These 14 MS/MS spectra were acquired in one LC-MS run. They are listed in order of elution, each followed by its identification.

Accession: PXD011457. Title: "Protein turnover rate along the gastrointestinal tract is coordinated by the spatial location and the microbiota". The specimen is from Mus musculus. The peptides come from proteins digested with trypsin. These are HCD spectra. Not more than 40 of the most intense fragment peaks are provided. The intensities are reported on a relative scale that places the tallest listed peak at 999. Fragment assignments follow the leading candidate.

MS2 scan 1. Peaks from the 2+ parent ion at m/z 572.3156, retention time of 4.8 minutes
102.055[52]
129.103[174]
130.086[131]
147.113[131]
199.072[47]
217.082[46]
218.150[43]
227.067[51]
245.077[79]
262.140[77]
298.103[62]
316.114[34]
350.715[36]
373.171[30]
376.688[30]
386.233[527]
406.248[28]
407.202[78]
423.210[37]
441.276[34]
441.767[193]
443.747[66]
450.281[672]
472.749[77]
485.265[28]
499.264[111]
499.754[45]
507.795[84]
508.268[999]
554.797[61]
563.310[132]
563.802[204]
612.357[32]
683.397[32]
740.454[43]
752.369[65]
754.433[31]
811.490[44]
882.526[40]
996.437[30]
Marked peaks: y8(2+) 450.281, precursor-17(2+) 563.802, y8-17(2+) 441.767, y1-18 129.103, precursor-18(2+) 563.310, y1 147.113, y1-17 130.086, b9(2+) 499.264, y9(2+) 507.795, b2 245.077, b7(2+) 407.202, b3-18 298.103, a1 102.055, b2-18 227.067, a2 217.082, y7-17 811.490, y2 218.150, y6-17 740.454, y8-17 882.526, b3 316.114, y7-17(2+) 406.248
Sequence: EDAANRRLAK
Conf.: high, 99%
Share of listed intensity explained: 52%

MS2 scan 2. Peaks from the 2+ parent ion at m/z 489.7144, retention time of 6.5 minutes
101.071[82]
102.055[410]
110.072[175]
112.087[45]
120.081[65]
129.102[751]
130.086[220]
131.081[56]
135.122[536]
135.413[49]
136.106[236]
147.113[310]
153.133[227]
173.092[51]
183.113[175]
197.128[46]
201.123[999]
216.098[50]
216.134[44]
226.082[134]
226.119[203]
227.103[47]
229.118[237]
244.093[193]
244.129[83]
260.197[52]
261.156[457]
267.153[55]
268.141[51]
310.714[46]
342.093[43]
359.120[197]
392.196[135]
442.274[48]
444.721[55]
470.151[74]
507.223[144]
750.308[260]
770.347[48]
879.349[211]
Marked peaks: a2 201.123, y1-18 129.102, y2 261.156, imm(E) 102.055, y1 147.113, y6 750.308, b2 229.118, y1-17 130.086, y7 879.349, int(NED) 359.120, int(EN) 244.093, y4 507.223, y3 392.196, int(EN-18) 226.082, y2-17 244.129, int(EN-28) 216.098
Sequence: VENEDMNK
Conf.: high, 99%
Share of listed intensity explained: 66%

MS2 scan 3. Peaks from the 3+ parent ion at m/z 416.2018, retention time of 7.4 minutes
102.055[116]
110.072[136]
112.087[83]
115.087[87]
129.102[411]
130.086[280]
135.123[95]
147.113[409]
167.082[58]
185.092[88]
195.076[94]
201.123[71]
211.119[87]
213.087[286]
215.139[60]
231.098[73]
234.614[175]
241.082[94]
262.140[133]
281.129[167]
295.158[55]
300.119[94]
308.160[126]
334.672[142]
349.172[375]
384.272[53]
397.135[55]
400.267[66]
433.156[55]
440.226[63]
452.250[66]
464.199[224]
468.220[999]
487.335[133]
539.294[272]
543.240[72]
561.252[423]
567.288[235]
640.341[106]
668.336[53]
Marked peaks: b4-18 468.220, y5 561.252, y1-18 129.102, y1 147.113, y3 349.172, int(PD) 213.087, y1-17 130.086, b5-18 567.288, y4 464.199, b4-18(2+) 234.614, y5(2+) 281.129, b6-18(2+) 334.672, y2 262.140, a1 102.055, int(PDS) 300.119, b2-18 241.082, int(PD-28) 185.092, imm(R-17) 112.087, a2 231.098, y5-18 543.240, int(VT) 201.123, b6-18 668.336
Sequence: EEARVTPDSDK
Conf.: high, 99%
Share of listed intensity explained: 75%

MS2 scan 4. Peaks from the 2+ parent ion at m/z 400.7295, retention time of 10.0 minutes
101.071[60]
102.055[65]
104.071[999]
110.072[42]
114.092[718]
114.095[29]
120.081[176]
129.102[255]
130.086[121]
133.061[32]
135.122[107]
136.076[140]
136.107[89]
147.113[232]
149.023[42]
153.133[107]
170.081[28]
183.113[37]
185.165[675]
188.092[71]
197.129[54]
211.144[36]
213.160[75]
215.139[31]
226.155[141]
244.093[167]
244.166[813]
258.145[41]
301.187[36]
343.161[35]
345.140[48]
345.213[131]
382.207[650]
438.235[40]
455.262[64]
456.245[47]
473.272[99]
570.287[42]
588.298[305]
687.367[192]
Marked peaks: y2 244.166, a2 185.165, y5 588.298, y1-18 129.102, y1 147.113, y6 687.367, int(DQ) 244.093, y2-18 226.155, y3 345.213, y1-17 130.086, y4 473.272, b2 213.160, y4-18 455.262, imm(Q) 101.071, int(DQT) 345.140, b4 456.245, y5-18 570.287, b4-18 438.235, int(VDQ) 343.161
Sequence: LVDQTPK
Conf.: high, 99%
Share of listed intensity explained: 50%

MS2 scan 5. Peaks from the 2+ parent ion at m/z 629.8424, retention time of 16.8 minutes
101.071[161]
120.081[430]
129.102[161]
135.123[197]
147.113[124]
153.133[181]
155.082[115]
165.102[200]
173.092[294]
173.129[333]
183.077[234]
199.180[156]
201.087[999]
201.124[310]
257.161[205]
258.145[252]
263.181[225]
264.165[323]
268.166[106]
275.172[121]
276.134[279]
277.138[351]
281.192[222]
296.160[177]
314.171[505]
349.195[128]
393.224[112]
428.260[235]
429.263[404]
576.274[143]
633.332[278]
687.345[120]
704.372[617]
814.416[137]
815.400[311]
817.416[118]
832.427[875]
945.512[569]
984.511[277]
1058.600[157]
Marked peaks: b2 201.087, y7 832.427, y6 704.372, y8 945.512, b3 314.171, y7-17 815.400, a2 173.092, y5 633.332, b9 984.511, y2-17 258.145, b2-18 183.077, y2-18 257.161, b3-18 296.160, imm(Q) 101.071, y1-18 129.102, y9 1058.600, y7-18 814.416, y1 147.113, y2 275.172, y6-17 687.345
Sequence: EALLQASRDQK
Conf.: high, 99%
Share of listed intensity explained: 59%

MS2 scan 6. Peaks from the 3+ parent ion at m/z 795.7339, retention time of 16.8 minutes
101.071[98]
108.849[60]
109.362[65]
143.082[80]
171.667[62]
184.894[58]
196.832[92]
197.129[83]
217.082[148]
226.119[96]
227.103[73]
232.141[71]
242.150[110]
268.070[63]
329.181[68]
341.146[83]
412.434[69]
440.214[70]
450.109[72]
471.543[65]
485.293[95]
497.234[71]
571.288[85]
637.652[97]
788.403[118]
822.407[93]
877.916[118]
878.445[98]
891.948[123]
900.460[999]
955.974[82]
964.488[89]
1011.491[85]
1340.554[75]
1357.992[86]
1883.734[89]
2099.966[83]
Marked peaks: y17(2+) 900.460, int(SE) 217.082, y17-17(2+) 891.948, b18-17(2+) 877.916, b3 242.150, imm(Q) 101.071, int(QP) 226.119, y4 485.293, y18(2+) 964.488, y18-17(2+) 955.974, b2 143.082, int(EP) 227.103, y2 232.141, b5-18 440.214, b4 329.181
Sequence: AAVSEQPQTTGGSQATTREPRGR
Conf.: fairly high, 90%
Share of listed intensity explained: 57%

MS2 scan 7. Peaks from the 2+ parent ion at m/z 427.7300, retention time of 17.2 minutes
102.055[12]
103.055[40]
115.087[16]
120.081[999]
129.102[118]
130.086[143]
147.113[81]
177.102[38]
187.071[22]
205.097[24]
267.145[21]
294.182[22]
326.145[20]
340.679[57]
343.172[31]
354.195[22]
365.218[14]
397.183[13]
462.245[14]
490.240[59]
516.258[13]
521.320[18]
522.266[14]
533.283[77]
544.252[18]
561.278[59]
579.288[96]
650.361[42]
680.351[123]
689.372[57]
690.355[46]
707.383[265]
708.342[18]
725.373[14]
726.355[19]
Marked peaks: imm(F) 120.081, y6 707.383, y1-17 130.086, a6 680.351, y1-18 129.102, y1 147.113, a5 533.283, b4 490.240, b5 561.278, y6-18 689.372, y6-17 690.355, y5 650.361, a2 177.102, int(GER) 343.172, b2 205.097, y6(2+) 354.195, int(GE) 187.071, y2 294.182, y4 521.320, b5-17 544.252, b6 708.342, a4 462.245, y3 365.218, imm(E) 102.055
Sequence: FGERAFK
Conf.: high, 99%
Share of listed intensity explained: 88%

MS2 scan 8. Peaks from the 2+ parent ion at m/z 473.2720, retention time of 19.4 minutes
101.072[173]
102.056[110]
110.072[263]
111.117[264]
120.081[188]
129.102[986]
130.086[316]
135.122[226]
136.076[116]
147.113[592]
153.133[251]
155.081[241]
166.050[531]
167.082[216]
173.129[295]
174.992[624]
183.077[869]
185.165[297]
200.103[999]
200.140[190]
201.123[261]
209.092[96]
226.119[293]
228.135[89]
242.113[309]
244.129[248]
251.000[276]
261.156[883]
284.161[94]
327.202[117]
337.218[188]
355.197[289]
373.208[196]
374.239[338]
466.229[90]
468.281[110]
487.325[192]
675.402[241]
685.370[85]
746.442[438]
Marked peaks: b2 200.103, y1-18 129.102, y2 261.156, b2-17 183.077, y1 147.113, y7 746.442, y3 374.239, y1-17 130.086, int(SL-28) 173.129, int(SL) 201.123, y2-17 244.129, y6 675.402, int(ATSL) 373.208, y4 487.325, int(IN-28) 200.140, imm(Q) 101.072, int(IN) 228.135
Sequence: AQATSLINK
Conf.: high, 99%
Share of listed intensity explained: 58%

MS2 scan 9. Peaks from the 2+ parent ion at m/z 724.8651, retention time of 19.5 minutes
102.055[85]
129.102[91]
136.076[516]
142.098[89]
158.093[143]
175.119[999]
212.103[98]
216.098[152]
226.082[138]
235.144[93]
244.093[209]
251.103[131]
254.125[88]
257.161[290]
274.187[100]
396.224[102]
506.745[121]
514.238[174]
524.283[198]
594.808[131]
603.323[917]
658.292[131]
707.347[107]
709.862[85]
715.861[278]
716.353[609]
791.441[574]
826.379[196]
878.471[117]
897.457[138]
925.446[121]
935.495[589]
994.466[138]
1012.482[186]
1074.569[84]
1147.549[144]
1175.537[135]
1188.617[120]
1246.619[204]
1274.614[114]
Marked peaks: y1 175.119, y11(2+) 603.323, precursor-17(2+) 716.353, y9 935.495, y7 791.441, imm(Y) 136.076, y2-17 257.161, precursor-18(2+) 715.861, b2 244.093, a12 1246.619, y4 524.283, b8 826.379, b10 1012.482, b4 514.238, a2 216.098, a11 1147.549, y1-17 158.093, b2-18 226.082, a9 897.457, b10-18 994.466, b11 1175.537, int(SY) 251.103, b6 658.292, y11-17(2+) 594.808, b9 925.446, b10(2+) 506.745, y11-17 1188.617, y8 878.471, b12 1274.614, y7(2+) 396.224, y2 274.187, imm(E) 102.055, y10-17 1074.569
Sequence: NENRGSPAVSYVR
Conf.: high, 99%
Share of listed intensity explained: 93%

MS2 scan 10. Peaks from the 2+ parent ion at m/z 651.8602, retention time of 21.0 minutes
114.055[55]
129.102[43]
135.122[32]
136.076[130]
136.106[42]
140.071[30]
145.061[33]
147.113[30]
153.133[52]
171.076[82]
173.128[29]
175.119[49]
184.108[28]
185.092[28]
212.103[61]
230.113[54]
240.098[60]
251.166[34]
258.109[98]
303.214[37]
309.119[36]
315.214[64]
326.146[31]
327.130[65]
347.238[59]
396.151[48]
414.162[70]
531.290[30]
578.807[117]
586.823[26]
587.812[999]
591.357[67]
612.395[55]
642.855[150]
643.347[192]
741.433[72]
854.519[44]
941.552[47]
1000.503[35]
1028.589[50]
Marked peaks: precursor-17(2+) 643.347, precursor-18(2+) 642.855, b11(2+) 578.807, b3 258.109, b2 171.076, y6-17 741.433, b5-18 414.162, b4-18 327.130, b3-18 240.098, b1 114.055, y5-17 612.395, a3 230.113, y9-17 1028.589, y8-17 941.552, y7-17 854.519, y1-18 129.102, y2 303.214, b10 1000.503, int(GS) 145.061, y1 147.113, y11-17(2+) 586.823
Sequence: (ac)-AGSSSLEAVRRK
Conf.: fairly high, 90%
Share of listed intensity explained: 43%

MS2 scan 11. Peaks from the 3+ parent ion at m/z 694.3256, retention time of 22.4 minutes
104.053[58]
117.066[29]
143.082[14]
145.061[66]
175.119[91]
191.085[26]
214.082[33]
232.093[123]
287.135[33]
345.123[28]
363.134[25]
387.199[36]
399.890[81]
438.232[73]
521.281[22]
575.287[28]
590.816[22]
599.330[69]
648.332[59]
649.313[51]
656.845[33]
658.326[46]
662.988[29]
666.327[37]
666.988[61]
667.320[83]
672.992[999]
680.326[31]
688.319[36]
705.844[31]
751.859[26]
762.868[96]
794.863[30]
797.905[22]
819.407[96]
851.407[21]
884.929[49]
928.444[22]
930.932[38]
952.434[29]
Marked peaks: precursor-64(3+) 672.992, b3 232.093, y1 175.119, b2 145.061, imm(M) 104.053, y6-64 658.326, precursor-18(3+) 688.319, b3-18 214.082, int(QAS) 287.135, b12(2+) 680.326, y13-17(2+) 794.863, a2 117.066, b4-18 345.123, y5 575.287, b4 363.134, y14-17(2+) 851.407
Sequence: SGSMLNDDRLNRM(ox)NQASR
Conf.: fairly high, 90%
Share of listed intensity explained: 60%

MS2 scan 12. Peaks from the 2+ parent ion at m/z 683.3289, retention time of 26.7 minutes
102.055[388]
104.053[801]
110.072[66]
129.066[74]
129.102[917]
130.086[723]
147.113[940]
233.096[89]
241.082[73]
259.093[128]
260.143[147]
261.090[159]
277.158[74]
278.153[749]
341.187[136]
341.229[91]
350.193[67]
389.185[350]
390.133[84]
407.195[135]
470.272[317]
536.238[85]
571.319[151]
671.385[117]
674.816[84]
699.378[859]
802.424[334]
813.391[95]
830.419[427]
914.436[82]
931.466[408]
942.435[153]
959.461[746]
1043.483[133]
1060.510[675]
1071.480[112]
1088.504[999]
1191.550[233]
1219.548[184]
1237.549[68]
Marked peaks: b9 1088.504, y1 147.113, y1-18 129.102, b6 699.378, imm(M) 104.053, y2 278.153, b8 959.461, y1-17 130.086, a9 1060.510, b7 830.419, a8 931.466, imm(E) 102.055, y3-18 389.185, a7 802.424, b4 470.272, a10 1191.550, b10 1219.548, int(ME) 261.090, b8-17 942.435, b5 571.319, y2-18 260.143, b6-18(2+) 341.187, y3 407.195, int(EE) 259.093, a6 671.385, b9-17 1071.480, b7-17 813.391, b3 341.229, int(ME-28) 233.096, y4 536.238, precursor-17(2+) 674.816, int(MEE) 390.133, b5-18(2+) 277.158, int(EE-18) 241.082, b6(2+) 350.193
Sequence: RALETQMEEMK
Conf.: high, 99%
Share of listed intensity explained: 97%

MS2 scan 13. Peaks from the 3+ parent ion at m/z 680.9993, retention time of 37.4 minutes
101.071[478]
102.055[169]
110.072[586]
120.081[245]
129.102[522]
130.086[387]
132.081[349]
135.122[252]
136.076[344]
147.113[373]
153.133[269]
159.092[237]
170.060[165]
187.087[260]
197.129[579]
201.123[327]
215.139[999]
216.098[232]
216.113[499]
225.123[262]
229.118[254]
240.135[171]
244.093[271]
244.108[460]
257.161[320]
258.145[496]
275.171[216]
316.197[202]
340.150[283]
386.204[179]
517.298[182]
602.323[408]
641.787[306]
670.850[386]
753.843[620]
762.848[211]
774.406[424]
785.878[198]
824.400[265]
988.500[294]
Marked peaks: a2 215.139, b13-18(2+) 753.843, imm(H) 110.072, y1-18 129.102, y2-17 258.145, imm(Q) 101.071, y10(2+) 602.323, y1-17 130.086, y11(2+) 670.850, y1 147.113, int(LS) 201.123, y2-18 257.161, b3-18 340.150, b2-18 225.123, int(LD) 229.118, int(NT) 216.098, y2 275.171, b13(2+) 762.848, y13(2+) 785.878, y4 517.298, y3-18 386.204, a1 102.055
Sequence: ELDLDDHRLSNTDLEQK
Conf.: fairly high, 90%
Share of listed intensity explained: 59%

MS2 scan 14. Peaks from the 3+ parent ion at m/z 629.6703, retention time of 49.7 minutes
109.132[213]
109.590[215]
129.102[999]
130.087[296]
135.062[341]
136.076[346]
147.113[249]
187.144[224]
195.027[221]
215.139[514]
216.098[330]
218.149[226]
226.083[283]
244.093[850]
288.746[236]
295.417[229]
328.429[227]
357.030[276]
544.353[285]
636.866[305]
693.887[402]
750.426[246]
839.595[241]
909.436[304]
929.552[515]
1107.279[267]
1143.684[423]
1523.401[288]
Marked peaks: y1-18 129.102, y8 929.552, y10 1143.684, y12(2+) 693.887, y11(2+) 636.866, y1-17 130.087, y1 147.113, y13(2+) 750.426, y2 218.149
Sequence: GSNELNETLLQRINSAK
Conf.: fairly high, 90%
Share of listed intensity explained: 38%